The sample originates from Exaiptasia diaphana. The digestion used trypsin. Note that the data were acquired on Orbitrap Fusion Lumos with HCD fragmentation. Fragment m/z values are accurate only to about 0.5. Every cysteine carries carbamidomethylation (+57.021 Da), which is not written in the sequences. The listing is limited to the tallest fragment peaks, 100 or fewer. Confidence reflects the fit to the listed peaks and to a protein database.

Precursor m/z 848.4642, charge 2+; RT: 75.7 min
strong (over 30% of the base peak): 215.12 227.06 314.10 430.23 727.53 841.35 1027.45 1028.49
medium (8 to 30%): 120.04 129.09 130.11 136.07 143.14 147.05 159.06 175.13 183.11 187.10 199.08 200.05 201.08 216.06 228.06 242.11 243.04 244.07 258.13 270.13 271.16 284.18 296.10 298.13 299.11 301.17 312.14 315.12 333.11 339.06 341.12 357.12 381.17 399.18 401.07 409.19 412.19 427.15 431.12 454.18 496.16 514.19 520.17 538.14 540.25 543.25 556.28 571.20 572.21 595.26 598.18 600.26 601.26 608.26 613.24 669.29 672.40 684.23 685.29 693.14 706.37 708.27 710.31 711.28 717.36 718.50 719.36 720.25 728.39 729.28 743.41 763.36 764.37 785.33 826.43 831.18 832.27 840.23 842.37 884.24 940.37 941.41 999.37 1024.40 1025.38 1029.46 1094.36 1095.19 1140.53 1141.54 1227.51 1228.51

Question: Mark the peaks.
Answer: 147.05 = y1, 333.11 = y3, 430.23 = y4, 543.25 = y5, 600.26 = y6, 841.35 = y8, 940.37 = y9, 1027.45 = y10, 1140.53 = y11, 1227.51 = y12, 727.53 = y14^2, 243.04 = b2, 556.28 = b5, 669.29 = b6, 129.09 = y1-H2O, 710.31 = y7-H2O, 538.14 = b5-H2O, 215.12 = a2, 312.14 = a3, 431.12 = y4 iso1, 601.26 = y6 iso1, 842.37 = y8 iso1, 1141.54 = y11 iso1, 1228.51 = y12 iso1

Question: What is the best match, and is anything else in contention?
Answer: EIPESISVLQGLPGEK (confidence 99%)

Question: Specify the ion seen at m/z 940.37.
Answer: m/z 940.37 is y9: the last 9 residues (VLQGLPGEK), charge 1+.

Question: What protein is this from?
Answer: Dimethylargininase (A0A913WUF8), residues 229 to 244.